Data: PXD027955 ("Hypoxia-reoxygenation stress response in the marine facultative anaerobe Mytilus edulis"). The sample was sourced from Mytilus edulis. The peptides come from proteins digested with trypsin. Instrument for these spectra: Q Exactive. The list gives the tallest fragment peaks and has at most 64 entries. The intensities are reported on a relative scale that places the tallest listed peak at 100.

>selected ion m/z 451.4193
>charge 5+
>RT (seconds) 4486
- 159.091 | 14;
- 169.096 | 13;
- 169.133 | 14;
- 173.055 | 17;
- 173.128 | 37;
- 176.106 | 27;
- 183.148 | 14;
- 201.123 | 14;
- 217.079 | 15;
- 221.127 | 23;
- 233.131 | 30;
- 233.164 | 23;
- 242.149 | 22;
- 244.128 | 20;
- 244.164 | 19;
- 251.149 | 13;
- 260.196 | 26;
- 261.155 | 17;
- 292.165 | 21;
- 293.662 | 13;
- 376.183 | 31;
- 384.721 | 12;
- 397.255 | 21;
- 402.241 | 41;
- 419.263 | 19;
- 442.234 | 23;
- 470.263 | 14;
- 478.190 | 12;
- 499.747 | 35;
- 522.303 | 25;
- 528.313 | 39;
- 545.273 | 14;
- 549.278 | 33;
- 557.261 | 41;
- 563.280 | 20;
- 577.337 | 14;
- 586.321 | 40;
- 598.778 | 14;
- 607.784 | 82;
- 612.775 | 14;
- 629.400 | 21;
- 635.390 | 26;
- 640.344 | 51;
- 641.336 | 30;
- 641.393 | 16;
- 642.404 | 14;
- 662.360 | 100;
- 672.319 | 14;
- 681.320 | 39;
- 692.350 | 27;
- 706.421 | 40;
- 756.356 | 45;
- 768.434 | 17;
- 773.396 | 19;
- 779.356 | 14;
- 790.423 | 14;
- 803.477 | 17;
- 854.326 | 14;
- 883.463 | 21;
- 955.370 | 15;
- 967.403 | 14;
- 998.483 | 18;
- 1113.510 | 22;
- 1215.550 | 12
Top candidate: GDYKVESLFTDDDKNEHLK [0.99]
PTMs: none
Molecular formula: C98H149N25O36
Theoretical neutral mass: 2252.0597 Da
Cleavages seen: 13 of 18
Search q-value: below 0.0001
Protein's organism: Mytilus edulis
Fragment annotation: 607.784: y10^2, 640.344: y5, 557.261: y9^2, 681.320: y11^2, 499.747: y8^2, 176.106: y4^3, 260.196: y2, 442.234: y7^2, 1113.510: y9, 397.255: y3, 883.463: y7, 563.280: b5, 998.483: y8, 173.055: b2, 768.434: y6, 672.319: y11-H2O^2, 545.273: b5-H2O, 779.356: b7, 598.778: y10-H2O^2, 384.721: y6^2